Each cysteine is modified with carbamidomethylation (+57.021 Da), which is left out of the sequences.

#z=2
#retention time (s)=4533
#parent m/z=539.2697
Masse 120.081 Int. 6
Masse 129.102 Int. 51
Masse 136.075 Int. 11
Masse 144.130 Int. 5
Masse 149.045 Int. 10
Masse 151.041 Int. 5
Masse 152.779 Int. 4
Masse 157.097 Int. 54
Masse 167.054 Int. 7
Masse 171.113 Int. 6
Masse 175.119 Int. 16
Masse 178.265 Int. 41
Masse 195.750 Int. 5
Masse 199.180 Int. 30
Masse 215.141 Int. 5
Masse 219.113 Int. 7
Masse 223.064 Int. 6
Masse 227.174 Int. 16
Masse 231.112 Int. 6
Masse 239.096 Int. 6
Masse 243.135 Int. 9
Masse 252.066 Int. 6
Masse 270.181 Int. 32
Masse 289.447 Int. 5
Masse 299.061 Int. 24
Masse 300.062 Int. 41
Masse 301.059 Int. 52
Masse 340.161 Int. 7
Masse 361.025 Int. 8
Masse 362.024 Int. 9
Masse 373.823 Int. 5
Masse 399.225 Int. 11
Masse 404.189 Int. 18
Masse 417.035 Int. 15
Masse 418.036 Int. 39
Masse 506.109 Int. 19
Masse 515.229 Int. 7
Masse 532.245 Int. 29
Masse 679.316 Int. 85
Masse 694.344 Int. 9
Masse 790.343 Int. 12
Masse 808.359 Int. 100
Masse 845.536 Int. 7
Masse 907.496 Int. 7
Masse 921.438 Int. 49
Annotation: y(1) +R at 175.119, y(3) +ND at 404.189, y(4) +Q at 532.245, y(5) +F at 679.316, y(5)²⁺ at 340.161, y(6) +E at 808.359, y(7) +L at 921.438, b(1) +(carb)-L at 157.097, b(2) +L at 270.181, b(3) +E at 399.225, y(6)-H2O at 790.343, a(1) at 129.102, int. LE-CO at 215.141, int. LE at 243.135, imm. F at 120.081
Rank 1: (carb)-LLEFQNDR (90%)
Error: -0.2 ppm
Bond coverage: 6 of 7
Precursor neutral mass: 1076.525 Da
Residues whose order the peaks leave open: N6-D7

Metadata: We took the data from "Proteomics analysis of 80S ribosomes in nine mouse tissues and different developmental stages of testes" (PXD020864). Sample organism: Mus musculus. Conditions of this sample: material: liver; time: adult; extract: 80S ribosome (monosome) proteins. The protease here was trypsin. Fragmentation was carried out by HCD, with Orbitrap Fusion Lumos as the instrument.